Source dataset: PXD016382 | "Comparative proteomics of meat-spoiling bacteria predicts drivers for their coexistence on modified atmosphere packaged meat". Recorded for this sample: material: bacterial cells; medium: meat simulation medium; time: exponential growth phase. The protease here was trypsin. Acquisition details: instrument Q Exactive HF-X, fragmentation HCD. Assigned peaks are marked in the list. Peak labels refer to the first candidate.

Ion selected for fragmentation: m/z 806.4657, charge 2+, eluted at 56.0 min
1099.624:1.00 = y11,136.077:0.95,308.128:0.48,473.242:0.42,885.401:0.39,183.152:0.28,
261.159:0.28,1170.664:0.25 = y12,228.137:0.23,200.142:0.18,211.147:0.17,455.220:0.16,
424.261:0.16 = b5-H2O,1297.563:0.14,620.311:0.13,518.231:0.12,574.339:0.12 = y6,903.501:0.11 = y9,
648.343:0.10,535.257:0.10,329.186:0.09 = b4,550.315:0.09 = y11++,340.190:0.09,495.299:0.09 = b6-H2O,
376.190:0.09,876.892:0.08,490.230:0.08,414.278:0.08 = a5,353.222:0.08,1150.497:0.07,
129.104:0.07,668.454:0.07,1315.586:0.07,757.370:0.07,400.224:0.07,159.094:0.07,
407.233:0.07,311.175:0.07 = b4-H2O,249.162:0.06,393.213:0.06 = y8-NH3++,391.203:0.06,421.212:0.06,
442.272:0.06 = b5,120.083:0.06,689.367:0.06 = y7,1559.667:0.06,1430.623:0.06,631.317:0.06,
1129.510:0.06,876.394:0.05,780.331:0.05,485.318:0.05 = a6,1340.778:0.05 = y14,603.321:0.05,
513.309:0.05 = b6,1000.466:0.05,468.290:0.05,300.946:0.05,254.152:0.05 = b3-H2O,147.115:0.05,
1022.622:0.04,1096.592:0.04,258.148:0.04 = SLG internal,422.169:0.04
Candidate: ASLGLAPVTLDAGLSAR (0.90)
Precursor error: +11.0 ppm | Matched intensity: 29% | Backbone bonds with an ion: 7 of 16 | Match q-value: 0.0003 | Species: Leuconostoc gelidum